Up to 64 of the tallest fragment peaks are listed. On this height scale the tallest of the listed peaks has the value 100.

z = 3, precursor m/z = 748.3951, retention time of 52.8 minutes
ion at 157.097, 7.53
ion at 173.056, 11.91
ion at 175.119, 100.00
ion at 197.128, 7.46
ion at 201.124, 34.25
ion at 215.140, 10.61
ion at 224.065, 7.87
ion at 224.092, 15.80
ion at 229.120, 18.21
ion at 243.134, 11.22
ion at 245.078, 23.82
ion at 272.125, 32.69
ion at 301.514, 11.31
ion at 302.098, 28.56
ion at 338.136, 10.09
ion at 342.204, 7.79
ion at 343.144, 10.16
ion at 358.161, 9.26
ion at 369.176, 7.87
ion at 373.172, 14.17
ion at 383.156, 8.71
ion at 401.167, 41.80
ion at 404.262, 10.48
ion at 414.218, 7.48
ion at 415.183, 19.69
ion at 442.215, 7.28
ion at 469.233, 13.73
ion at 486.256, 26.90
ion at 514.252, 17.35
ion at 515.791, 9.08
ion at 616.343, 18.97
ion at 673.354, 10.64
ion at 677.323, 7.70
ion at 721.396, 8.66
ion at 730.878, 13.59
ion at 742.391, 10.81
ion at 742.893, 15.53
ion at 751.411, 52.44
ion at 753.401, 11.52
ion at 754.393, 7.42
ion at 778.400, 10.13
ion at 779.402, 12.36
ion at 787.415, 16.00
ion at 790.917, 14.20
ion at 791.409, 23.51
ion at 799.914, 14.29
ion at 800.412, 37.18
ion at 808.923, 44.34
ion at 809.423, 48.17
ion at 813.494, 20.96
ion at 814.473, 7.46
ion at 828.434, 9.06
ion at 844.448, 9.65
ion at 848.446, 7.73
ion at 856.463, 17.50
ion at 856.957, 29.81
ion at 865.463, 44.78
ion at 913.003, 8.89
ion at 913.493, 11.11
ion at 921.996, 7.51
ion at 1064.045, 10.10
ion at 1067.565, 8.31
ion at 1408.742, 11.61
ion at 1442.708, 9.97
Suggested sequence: VGDEIIN[Deamidated]GTIAERLEEATRR (prob. 0.90)
Mods: deamidation on N7 | Molecular formula: C93H159N29O35 | Intensity explained: 69% | Bond coverage: 8 of 19 | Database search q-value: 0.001 | Precursor neutral mass: 2242.163 Da | Order taken from the database: V1-G2, G8-E12, R13-R19
Fragment assignments: 157.097 = b2, 173.056 = int(GD), 175.119 = y1, 197.128 = int(TI-H2O), 201.124 = int(IN[Deamidated]-CO), 215.140 = int(TI), 229.120 = int(IN[Deamidated]), 243.134 = int(EI), 245.078 = int(DE), 272.125 = b3, 302.098 = int(GDE), 342.204 = int(IIN[Deamidated]), 358.161 = int(DEI), 373.172 = a4, 383.156 = b4-H2O, 401.167 = b4, 415.183 = int(GDEI), 486.256 = a5, 514.252 = b5, 515.791 = y8++, 742.391 = prec-H2O+++, 742.893 = y13-NH3++, 751.411 = y13++, 799.914 = y14-H2O++, 800.412 = y14-NH3++, 808.923 = y14++, 809.423 = y14++ 13C, 856.463 = y7-H2O, 856.957 = y15-NH3++, 865.463 = y15++, 913.003 = y16-H2O++, 913.493 = y16-NH3++, 1064.045 = y19-NH3++

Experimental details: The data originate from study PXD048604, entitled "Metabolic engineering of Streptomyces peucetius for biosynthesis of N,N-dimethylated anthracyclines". Organism(s): Streptomyces peucetius subsp. caesius. Digestion protease: trypsin. For these measurements the instrument was Q Exactive HF and fragmentation was done by HCD.